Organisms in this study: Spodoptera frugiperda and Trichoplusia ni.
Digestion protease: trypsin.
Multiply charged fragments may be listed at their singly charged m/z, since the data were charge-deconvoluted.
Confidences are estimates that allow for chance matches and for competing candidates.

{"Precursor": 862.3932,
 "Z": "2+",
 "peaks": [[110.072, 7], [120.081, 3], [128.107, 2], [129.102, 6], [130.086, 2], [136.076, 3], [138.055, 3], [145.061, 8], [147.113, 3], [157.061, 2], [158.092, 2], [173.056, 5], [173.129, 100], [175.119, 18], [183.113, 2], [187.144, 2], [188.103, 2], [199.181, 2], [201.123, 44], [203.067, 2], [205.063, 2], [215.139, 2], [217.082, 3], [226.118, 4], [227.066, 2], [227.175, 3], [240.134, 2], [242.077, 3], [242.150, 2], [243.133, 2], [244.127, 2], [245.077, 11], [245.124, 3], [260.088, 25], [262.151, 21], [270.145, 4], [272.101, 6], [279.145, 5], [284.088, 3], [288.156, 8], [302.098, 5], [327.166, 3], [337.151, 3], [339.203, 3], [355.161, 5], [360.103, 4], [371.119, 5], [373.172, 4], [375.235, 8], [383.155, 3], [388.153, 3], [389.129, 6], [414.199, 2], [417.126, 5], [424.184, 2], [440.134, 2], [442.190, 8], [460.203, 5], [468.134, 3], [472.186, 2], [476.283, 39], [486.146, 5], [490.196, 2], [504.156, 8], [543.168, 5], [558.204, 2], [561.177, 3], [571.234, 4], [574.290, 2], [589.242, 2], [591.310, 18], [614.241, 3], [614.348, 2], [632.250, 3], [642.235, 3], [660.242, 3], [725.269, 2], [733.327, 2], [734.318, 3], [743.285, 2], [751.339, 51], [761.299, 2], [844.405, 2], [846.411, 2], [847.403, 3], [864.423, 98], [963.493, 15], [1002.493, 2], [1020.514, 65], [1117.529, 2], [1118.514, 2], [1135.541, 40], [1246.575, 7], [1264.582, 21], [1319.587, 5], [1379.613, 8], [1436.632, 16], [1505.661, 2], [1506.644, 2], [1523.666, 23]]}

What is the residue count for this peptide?
Peptide length = 16 residues.

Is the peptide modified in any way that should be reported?
Yes: carbamidomethylation on C11.

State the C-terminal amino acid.
Arginine, written R.

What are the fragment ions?
175.119 is y1; 262.151 is y2; 375.235 is y3; 476.283 is y4; 591.310 is y5; 751.339 is y6; 864.423 is y7; 963.493 is y8; 1020.514 is y9; 1135.541 is y10; 1264.582 is y11; 1379.613 is y12; 1436.632 is y13; 1523.666 is y14; 201.123 is b2; 288.156 is b3; 460.203 is b5; 589.242 is b6; 761.299 is b8; 158.092 is y1-NH3; 245.124 is y2-NH3; 733.327 is y6-H2O; 734.318 is y6-NH3; 846.411 is y7-H2O; 847.403 is y7-NH3; 1117.529 is y10-H2O; 1118.514 is y10-NH3; 1246.575 is y11-H2O; 1505.661 is y14-H2O; 1506.644 is y14-NH3; 183.113 is b2-H2O; 270.145 is b3-H2O; 327.166 is b4-H2O; 442.190 is b5-H2O; 571.234 is b6-H2O; 743.285 is b8-H2O; 173.129 is a2; 145.061 is int. SG; 173.056 is int. GD; 187.144 is int. TI-CO; 215.139 is int. TI; 217.082 is int. DT; 227.066 is int. DE-H2O; 242.077 is int. SGD-H2O; 245.077 is int. DE; 260.088 is int. SGD; 284.088 is int. GDE-H2O; 302.098 is int. GDE; 360.103 is int. DED; 373.172 is int. LSGD; 389.129 is int. SGDE; 417.126 is int. GDED; 490.196 is int. LC[Carbamidomethyl]DT

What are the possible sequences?
SLSGDEDGVLC[Carbamidomethyl]DTISR [0.99]

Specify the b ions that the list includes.
b2, b3, b5, b6 and b8.

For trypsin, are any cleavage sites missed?
No.

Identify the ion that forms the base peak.
m/z 173.129 is a2: the first 2 residues (SL), charge 1+, minus CO.